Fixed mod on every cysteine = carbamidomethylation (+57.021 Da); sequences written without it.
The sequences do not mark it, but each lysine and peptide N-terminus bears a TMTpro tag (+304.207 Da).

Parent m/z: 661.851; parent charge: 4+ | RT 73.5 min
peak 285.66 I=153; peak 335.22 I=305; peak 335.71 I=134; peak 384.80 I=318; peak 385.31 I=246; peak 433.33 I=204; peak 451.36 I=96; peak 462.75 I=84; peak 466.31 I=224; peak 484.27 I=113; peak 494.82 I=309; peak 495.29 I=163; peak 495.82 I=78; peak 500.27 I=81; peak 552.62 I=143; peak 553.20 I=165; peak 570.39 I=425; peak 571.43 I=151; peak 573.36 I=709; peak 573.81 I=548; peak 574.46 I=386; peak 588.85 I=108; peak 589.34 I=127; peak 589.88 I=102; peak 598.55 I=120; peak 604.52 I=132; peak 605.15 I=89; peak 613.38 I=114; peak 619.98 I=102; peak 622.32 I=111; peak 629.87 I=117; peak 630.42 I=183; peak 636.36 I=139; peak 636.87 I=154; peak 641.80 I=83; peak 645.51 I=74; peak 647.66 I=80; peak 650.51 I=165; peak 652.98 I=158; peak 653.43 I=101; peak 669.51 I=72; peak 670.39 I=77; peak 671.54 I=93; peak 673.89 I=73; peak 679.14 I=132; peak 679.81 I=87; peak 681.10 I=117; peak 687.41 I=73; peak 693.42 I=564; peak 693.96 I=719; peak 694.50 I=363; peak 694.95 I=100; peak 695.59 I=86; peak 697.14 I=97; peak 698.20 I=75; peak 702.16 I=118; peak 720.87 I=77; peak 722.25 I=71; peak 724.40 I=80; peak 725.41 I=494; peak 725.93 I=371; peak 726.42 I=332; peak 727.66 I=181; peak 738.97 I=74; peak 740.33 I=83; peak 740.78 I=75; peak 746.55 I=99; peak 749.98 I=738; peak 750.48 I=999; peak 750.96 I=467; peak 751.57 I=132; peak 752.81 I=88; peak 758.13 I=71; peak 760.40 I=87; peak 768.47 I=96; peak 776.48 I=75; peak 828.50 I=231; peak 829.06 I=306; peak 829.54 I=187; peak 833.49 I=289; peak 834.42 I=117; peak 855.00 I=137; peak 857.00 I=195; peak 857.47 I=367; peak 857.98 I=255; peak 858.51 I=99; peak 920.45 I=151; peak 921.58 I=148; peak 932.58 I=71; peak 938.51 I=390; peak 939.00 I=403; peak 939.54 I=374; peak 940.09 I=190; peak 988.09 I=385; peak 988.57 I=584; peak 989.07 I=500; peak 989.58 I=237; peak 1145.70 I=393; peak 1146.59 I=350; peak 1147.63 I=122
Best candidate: QHVVYGPWNLPQSGYSHLTR with an M+1 precursor
Confidence in the match: medium, 80%
Other contenders: QHVVYGPWN[Deamidated]LPQSGYSHLTR (very low, 5%); anything else (very low, 15%)
The 1 Da shift has two readings: isotope or deamidation.
From protein: Extracellular matrix protein 1 (ECM1, A0A5K1UPK1)
Protein's organism: Macaca mulatta
Precursor neutral mass: 2643.375 Da (M+1 peak)
Fragment ions, taking the likeliest candidate: 285.66 b2(2+); 335.22 b3(2+); 384.80 b4(2+); 433.33 b1; 466.31 b5(2+); 494.82 b6(2+); 570.39 b2; 571.43 b2 M+1; 573.36 y10(2+); 613.38 y5; 629.87 y11(2+); 636.36 b8(2+); 669.51 b3; 693.42 b9(2+); 749.98 b10(2+); 768.47 b4; 776.48 y6; 828.50 y14(2+); 833.49 y7; 834.42 y7 M+1; 857.00 y15(2+); 920.45 y8; 938.51 y16(2+); 988.09 y17(2+); 1145.70 y10; 1146.59 y10 M+1

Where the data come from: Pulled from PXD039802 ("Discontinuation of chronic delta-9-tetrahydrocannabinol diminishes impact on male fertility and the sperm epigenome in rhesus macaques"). This sample is of Macaca mulatta origin. Digestion was done with trypsin. The instrument used was Orbitrap Fusion. Fragment m/z values are accurate only to about 0.5.